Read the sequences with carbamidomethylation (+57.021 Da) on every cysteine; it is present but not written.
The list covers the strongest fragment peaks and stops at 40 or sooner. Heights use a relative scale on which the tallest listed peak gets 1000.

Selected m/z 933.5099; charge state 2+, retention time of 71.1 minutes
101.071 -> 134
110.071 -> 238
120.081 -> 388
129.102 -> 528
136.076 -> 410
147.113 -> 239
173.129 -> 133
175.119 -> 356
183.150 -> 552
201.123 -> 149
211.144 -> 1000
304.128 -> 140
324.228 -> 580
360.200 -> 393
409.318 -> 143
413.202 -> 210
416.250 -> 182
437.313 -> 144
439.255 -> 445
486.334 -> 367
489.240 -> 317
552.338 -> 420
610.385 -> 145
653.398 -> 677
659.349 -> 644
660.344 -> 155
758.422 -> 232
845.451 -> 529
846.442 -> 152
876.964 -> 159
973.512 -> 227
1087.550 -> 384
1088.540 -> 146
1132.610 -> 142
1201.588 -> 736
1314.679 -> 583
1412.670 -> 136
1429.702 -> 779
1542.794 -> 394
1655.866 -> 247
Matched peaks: b2+ = 211.144, y14+ = 1429.702, y12+ = 1201.588, y7+ = 659.349, y13+ = 1314.679, b3+ = 324.228, a2+ = 183.150, y9+ = 845.451, PLLD internal = 439.255, b5+ = 552.338, y15+ = 1542.794, y4+ = 360.200, y11+ = 1087.550, y1+ = 175.119, y5+ = 489.240, y16+ = 1655.866, y8+ = 758.422, y10+ = 973.512, y17++ = 876.964, b4+ = 437.313, a4+ = 409.318, y14-NH3+ = 1412.670, Imm-Q = 101.071
Candidates, best first:
- LPLLDLNNQSVGIEGGAR [secure, 99%]
PTMs: none
Elemental formula: C80H136N24O27
Mass error: +2.4 ppm
Matched intensity: 68%
Source protein: Long-chain-fatty-acid--CoA ligase 5 (ACSL5, Q9ULC5)
Location: 39-56
Observed mass: 1865.005 Da
Order taken from the database: G12-I13, G15-A17

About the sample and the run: The sample was prepared from Homo sapiens. How were the ions fragmented? By HCD.